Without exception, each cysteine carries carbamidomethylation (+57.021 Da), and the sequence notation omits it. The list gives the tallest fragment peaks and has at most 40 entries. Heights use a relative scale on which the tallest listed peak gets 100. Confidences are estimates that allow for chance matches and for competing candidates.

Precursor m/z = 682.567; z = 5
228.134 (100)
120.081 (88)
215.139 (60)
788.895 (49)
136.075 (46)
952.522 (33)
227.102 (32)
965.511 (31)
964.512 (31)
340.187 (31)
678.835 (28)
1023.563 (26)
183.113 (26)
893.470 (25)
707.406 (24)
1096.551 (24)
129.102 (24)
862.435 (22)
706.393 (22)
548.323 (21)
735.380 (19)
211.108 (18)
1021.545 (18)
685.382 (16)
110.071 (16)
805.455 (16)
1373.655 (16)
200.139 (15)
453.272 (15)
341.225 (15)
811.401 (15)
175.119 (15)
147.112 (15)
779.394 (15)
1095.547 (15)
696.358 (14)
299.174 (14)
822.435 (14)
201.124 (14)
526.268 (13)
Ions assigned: 175.12 y1+; 548.32 y4+; 685.38 y5+; 788.90 y13++; 526.27 y13+++; 862.44 y14++; 811.40 b7+; 1021.55 b9+; 340.19 b6-NH3++; 453.27 internal LLPE; 110.07 Imm-H; 120.08 Imm-F; 136.08 Imm-Y
Rank 1: GQHFLLDPLLPELLVFPAQTDLHEHPLYR
Confidence in the match: highly likely
Calculated monoisotopic mass: 3407.8030 Da; Backbone bonds with an ion: 7 of 28; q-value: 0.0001
Probably mixed in: LNMEAINYMAADGDFKIK (3+, m/z 682.00): 147.11 y1+; 228.13 b2+; 707.41 y6+; 822.44 y7+; 893.47 y8+; 964.51 y9+; 1095.55 y10+

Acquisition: The biological source of the sample is Mus musculus. The sample was digested using trypsin. Instrument used: Orbitrap Exploris 480. Fragmentation used: HCD.